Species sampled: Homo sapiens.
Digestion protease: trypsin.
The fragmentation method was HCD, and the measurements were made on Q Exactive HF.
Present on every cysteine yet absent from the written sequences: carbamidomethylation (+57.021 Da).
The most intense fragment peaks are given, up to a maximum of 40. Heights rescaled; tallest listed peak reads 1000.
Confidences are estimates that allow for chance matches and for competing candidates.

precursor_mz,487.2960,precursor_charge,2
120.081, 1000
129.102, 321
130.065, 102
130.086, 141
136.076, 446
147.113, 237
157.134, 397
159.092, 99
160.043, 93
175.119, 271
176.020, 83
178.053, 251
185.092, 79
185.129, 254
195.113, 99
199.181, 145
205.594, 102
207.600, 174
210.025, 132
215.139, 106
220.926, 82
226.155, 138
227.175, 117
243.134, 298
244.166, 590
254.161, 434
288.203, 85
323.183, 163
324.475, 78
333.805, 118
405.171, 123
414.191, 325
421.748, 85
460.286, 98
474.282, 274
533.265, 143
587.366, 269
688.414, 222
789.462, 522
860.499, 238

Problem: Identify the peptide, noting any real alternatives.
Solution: LATTLWLR
P(correct): 99%

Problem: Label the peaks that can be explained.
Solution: 157.134 -> a(2) | 159.092 -> imm W | 175.119 -> y(1) | 185.129 -> b(2) | 288.203 -> y(2) | 421.748 -> y(7)-H2O^2+ | 474.282 -> y(3) | 587.366 -> y(4) | 688.414 -> y(5) | 789.462 -> y(6) | 860.499 -> y(7)

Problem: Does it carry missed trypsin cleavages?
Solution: No missed sites.